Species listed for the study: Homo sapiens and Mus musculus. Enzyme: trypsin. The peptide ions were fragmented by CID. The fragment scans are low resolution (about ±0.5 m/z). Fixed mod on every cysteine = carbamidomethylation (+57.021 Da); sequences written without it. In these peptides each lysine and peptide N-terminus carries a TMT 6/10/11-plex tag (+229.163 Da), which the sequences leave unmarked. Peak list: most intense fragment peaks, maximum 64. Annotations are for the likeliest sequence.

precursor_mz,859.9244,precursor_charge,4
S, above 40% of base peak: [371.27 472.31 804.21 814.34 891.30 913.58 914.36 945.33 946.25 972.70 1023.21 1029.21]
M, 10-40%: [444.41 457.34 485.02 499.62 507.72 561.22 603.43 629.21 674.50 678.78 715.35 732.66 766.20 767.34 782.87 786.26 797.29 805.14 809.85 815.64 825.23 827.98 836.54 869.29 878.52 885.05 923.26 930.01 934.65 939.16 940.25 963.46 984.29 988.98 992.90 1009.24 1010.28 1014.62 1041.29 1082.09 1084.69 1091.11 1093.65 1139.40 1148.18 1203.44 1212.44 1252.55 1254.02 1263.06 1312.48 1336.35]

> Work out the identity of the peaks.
[(371.27, "y3"), (472.31, "y4"), (561.22, "b3"), (603.43, "y5"), (715.35, "b5"), (814.34, "b6"), (827.98, "b14-18^2"), (878.52, "b15-18^2 or y7-17"), (913.58, "b7"), (923.26, "b16^2"), (972.70, "b17^2"), (984.29, "y17^2"), (1014.62, "b8"), (1029.21, "b18^2"), (1041.29, "y18^2"), (1148.18, "y20^2"), (1212.44, "y21^2"), (1252.55, "y10"), (1312.48, "y23^2"), (1336.35, "b23^2")]

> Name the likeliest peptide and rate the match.
#1 ESDPGVVTQDVNTTTAVLQNENEYMTPVR (confident, 99%)

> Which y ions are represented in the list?
y3, y4, y5, y10, y17, y18, y20, y21 and y23.